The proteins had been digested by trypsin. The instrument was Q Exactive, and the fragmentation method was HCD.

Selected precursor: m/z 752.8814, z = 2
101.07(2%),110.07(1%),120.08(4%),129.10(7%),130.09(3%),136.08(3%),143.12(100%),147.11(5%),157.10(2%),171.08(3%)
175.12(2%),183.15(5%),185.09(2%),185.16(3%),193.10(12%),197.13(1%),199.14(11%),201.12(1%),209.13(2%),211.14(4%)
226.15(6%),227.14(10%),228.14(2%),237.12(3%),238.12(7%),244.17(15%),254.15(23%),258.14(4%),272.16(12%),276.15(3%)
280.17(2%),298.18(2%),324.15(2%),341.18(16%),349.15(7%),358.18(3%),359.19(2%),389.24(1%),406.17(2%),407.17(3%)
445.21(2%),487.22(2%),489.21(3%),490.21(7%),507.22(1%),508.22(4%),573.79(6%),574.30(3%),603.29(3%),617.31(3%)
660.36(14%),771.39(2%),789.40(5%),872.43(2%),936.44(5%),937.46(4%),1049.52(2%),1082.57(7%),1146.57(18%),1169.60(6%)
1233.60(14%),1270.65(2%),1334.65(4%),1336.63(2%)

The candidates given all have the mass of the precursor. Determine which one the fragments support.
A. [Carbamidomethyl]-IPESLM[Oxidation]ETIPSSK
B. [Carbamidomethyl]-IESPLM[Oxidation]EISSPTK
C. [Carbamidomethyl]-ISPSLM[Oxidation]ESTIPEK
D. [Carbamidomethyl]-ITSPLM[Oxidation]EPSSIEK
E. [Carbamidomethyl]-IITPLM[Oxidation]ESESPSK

D: [Carbamidomethyl]-ITSPLM[Oxidation]EPSSIEK.

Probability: 0.85
Labelled peaks:
  129.10 y1-H2O
  130.09 y1-NH3
  143.12 a1
  147.11 y1
  157.10 internal SP-CO
  183.15 internal PL-CO
  185.09 internal SP
  201.12 internal SI
  211.14 internal PL
  244.17 a2
  254.15 b2-H2O
  258.14 y2-H2O
  272.16 b2
  276.15 y2
  280.17 internal SPL-H2O
  298.18 internal SPL
  341.18 b3-H2O
  358.18 internal PLM[Oxidation]
  359.19 b3
  389.24 y3
  445.21 internal SPLM[Oxidation]
  487.22 internal PLM[Oxidation]E
  573.79 y10++
  617.31 y11++
  660.36 y6
  771.39 y7-H2O
  789.40 y7
  872.43 y8-CH4SO
  936.44 y8
  1049.52 y9
  1082.57 y10-CH4SO
  1146.57 y10
  1169.60 y11-CH4SO
  1233.60 y11
  1270.65 y12-CH4SO
  1334.65 y12